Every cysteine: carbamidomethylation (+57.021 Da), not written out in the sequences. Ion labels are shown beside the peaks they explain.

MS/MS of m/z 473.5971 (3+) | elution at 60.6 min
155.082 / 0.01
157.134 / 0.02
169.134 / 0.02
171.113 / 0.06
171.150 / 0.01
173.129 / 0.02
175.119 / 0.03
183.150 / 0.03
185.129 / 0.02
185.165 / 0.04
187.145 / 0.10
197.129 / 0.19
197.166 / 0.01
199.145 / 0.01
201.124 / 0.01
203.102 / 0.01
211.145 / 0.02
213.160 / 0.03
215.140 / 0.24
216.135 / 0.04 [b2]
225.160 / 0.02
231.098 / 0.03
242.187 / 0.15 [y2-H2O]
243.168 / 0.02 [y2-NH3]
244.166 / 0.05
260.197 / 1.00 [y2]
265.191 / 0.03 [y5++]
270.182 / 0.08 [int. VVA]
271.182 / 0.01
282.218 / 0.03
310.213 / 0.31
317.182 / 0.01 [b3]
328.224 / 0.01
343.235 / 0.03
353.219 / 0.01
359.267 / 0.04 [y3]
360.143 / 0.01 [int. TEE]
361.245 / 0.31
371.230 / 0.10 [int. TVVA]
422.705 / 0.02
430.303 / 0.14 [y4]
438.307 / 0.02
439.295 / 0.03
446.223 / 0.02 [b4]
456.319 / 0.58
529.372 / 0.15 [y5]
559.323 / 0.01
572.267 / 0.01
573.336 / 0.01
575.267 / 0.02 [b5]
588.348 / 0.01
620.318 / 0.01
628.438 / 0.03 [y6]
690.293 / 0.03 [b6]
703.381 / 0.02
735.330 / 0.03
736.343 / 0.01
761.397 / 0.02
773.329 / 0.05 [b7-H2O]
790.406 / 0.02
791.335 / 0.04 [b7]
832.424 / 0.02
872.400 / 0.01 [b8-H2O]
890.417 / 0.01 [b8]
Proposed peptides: {"SKTEEDTVVAVLK": 0.99}
Mods: none
Formula: C61H107N15O23
Bond coverage: 10 of 12
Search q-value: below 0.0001
Neutral mass: 1417.769 Da

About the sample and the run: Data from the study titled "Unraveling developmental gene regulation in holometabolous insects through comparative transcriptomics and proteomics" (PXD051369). Material from Bombyx mori was analysed. Conditions of this sample: material: whole animal; time: pupa, day 3 post-pupation; stage: pupa. Enzyme used for proteolysis: trypsin. Tandem mass spectra were obtained on Orbitrap Exploris 480 by means of HCD fragmentation.